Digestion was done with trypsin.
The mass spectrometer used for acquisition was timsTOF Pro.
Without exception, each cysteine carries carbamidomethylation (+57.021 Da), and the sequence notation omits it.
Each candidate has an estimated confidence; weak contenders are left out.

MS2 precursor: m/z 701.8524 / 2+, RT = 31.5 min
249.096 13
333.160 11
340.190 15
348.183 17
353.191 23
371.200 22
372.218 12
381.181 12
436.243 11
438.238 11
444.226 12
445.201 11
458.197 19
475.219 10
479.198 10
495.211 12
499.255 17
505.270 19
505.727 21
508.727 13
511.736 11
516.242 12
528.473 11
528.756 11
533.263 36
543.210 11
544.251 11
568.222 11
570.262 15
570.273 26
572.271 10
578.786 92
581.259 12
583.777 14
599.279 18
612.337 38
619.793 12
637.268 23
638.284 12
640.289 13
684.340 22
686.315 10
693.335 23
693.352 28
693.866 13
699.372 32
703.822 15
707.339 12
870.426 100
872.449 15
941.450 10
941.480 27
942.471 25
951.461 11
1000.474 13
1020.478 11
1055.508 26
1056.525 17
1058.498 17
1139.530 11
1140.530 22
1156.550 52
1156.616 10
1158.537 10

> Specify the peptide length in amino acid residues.
13 residues long.

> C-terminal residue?
K, that is, lysine.

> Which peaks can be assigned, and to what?
371.200: y3 | 499.255: y4 | 612.337: y5 | 699.372: y6 | 870.426: y8 | 941.480: y9 | 1055.508: y10 | 1156.550: y11 | 578.786: y11(2+) | 348.183: b3 | 533.263: b5 | 353.191: y3-18 | 1139.530: y11-17 | 570.273: y11-17(2+) | 444.226: b4-18 | 445.201: b4-17 | 516.242: b5-17 | 572.271: b6-18 | 686.315: b7-18 | 619.793: b12-18(2+) | 505.270: a5 | 693.352: p-17(2+)

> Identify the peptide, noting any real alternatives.
FVTNAGNSLQHSK [99%]

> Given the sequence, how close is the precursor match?
Calc. m/z 701.8573, error -7.0 ppm.

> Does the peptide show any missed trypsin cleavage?
No.

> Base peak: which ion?
m/z 870.426 is due to y8, that is, the last 8 residues (GNSLQHSK), charge 1+.

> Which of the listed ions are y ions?
y3, y4, y5, y6, y8, y9, y10 and y11.